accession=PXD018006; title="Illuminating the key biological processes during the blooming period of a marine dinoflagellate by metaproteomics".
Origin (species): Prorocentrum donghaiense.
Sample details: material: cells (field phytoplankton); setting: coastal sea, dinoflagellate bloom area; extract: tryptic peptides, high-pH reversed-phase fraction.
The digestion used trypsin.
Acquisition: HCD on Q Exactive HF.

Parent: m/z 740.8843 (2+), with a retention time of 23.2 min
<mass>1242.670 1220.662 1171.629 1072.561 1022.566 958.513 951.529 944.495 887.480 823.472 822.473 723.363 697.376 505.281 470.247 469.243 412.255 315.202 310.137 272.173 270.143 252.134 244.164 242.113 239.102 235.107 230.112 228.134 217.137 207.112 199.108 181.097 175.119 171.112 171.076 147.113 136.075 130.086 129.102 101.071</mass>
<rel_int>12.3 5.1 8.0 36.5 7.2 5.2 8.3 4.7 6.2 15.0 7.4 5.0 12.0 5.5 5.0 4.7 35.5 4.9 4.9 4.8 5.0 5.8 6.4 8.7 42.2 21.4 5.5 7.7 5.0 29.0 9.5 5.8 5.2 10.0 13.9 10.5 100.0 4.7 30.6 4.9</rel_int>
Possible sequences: {"KVLSETTGGAAGVAYG": "favoured"}
Neutral mass: 1479.754 Da
Peaks accounted for: 136.075: Imm-Y, 239.102: y2, 1072.561: b12, 1242.670: b14, 1171.629: b13, 228.134: internal-AGV, 310.137: y3, 944.495: b10